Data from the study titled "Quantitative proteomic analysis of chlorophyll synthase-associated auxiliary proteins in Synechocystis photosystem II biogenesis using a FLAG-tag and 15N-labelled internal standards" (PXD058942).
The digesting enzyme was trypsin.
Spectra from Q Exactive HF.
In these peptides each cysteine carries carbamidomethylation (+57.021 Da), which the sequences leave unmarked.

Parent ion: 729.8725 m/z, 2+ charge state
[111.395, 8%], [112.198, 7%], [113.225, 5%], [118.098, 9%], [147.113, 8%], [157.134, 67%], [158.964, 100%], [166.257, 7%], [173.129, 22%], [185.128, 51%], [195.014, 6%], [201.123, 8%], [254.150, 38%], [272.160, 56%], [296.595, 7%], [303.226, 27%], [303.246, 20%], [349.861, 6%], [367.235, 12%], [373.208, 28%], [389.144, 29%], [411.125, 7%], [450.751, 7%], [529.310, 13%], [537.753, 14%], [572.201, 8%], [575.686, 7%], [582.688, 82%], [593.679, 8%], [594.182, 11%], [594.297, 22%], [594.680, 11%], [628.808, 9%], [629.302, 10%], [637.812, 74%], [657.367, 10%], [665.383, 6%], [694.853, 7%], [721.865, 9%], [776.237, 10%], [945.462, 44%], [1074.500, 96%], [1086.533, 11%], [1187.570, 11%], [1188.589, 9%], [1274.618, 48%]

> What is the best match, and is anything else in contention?
- ALSIECQQRPEK (confidence 0.99)

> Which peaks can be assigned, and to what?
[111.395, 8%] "n/a", [112.198, 7%] "n/a", [113.225, 5%] "n/a", [118.098, 9%] "n/a", [147.113, 8%] "y1", [157.134, 67%] "a2", [158.964, 100%] "n/a", [166.257, 7%] "n/a", [173.129, 22%] "int(LS-CO)", [185.128, 51%] "b2", [195.014, 6%] "n/a", [201.123, 8%] "int(LS)", [254.150, 38%] "b3-H2O", [272.160, 56%] "b3", [296.595, 7%] "n/a", [303.226, 27%] "n/a", [303.246, 20%] "n/a", [349.861, 6%] "n/a", [367.235, 12%] "b4-H2O", [373.208, 28%] "y3", [389.144, 29%] "n/a", [411.125, 7%] "n/a", [450.751, 7%] "n/a", [529.310, 13%] "y4", [537.753, 14%] "y8²⁺", [572.201, 8%] "n/a", [575.686, 7%] "n/a", [582.688, 82%] "n/a", [593.679, 8%] "n/a", [594.182, 11%] "n/a", [594.297, 22%] "y9²⁺", [594.680, 11%] "n/a", [628.808, 9%] "y10-H2O²⁺", [629.302, 10%] "y10-NH3²⁺", [637.812, 74%] "y10²⁺", [657.367, 10%] "y5", [665.383, 6%] "n/a", [694.853, 7%] "n/a", [721.865, 9%] "n/a", [776.237, 10%] "n/a", [945.462, 44%] "y7", [1074.500, 96%] "y8", [1086.533, 11%] "b9", [1187.570, 11%] "n/a", [1188.589, 9%] "n/a", [1274.618, 48%] "y10"

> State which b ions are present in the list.
b2, b3 and b9.

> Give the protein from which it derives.
Large ribosomal subunit protein bL25 (rplY, P73289), residues 2 to 13.

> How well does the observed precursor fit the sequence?
We calculate m/z 729.8721, so the error is +0.5 ppm.

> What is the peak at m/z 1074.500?
m/z 1074.500 = y8; the last 8 residues (ECQQRPEK), charge 1+.